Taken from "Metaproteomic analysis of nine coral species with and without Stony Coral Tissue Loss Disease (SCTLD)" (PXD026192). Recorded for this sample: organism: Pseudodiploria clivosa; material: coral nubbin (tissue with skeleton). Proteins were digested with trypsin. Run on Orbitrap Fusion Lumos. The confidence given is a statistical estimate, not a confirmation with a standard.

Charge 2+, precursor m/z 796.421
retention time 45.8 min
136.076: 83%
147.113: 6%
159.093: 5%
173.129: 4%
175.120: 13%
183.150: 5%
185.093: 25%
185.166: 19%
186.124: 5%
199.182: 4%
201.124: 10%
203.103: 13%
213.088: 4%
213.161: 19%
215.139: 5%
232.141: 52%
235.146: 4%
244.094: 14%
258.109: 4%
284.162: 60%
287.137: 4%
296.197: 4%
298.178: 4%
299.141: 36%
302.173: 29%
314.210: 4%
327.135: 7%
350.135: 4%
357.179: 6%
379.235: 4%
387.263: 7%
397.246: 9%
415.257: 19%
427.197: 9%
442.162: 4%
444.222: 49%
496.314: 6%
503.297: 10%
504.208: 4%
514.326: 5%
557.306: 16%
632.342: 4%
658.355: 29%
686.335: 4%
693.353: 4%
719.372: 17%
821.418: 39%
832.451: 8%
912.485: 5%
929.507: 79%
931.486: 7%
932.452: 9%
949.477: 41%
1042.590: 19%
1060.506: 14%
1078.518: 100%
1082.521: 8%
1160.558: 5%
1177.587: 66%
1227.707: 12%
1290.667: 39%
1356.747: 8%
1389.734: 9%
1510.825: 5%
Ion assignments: 175.12 is y1 +R; 232.14 is y2 +G; 444.22 is y4 +PD; 557.31 is y5 +L; 658.36 is y6 +T; 821.42 is y7 +Y; 949.48 is y8 +Q; 1078.52 is y9 +E; 1177.59 is y10 +V; 1290.67 is y11 +L; 1389.73 is y12 +V; 203.10 is b2 +TT; 302.17 is b3 +V; 415.26 is b4 +L; 514.33 is b5 +V; 427.20 is y4-NH3; 932.45 is y8-NH3; 1060.51 is y9-H2O; 1160.56 is y10-NH3; 185.09 is b2-H2O; 284.16 is b3-H2O; 397.25 is b4-H2O; 496.31 is b5-H2O; 387.26 is a4; 173.13 is int. TV-CO; 185.17 is int. VL-CO; 201.12 is int. TV; 213.09 is int. PD; 213.16 is int. VL; 215.14 is int. TL; 258.11 is int. EQ; 296.20 is int. TVL-H2O; 314.21 is int. TVL; 357.18 is int. VEQ; 136.08 is imm Y
Plausible peptides:
#1 TTVLVEQYTLPDGR 0.99
Modified residues: none; Chemical formula: C70H114N18O24; Explained intensity: 73%; Bonds covered: 11 of 13; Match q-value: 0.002; Measured neutral mass: 1590.827 Da; Order not fixed by the main ion series: P11-D12